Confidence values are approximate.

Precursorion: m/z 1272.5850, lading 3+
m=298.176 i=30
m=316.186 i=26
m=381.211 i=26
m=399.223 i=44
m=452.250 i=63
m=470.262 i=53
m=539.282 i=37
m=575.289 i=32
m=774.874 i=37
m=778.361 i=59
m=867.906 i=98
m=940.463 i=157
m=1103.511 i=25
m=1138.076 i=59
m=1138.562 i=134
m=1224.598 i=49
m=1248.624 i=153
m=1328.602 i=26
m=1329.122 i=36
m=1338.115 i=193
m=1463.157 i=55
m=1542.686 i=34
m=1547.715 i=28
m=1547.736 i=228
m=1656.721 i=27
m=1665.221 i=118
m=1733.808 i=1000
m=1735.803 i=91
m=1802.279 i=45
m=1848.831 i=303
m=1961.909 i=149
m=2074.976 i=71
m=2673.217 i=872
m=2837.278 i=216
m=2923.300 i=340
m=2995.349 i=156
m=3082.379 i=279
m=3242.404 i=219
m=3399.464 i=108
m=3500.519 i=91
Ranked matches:
#1 TLTTASC[Carbamidomethyl]SASYPEGDSLLLN[Deamidated]GEPSDVSGARPQAC[Carbamidomethyl]FR [55%]
Observed mass: 3814.733 Da
Annotated peaks:
1733.808	y16
2673.217	y25
2923.300	y27
1848.831	y17
1547.736	y14
1248.624	y11
1961.909	y18
3399.464	y32
3500.519	y33
2074.976	y19
1138.076	y21++
778.361	y6
470.262	b5-H2O
399.223	b4-H2O
575.289	y10++
298.176	b3-H2O
1328.602	y25-NH3++
316.186	b3

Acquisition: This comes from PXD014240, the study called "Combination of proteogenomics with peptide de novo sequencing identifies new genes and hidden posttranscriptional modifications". The sample is from Sordaria macrospora. The sample: strain: R19027 (wild type); genotype: wild type; genome: PRJNA391581; material: mycelium; time: 7 days; medium: BMM liquid medium; method: trypsin digestion, pH 8. The digesting enzyme was trypsin.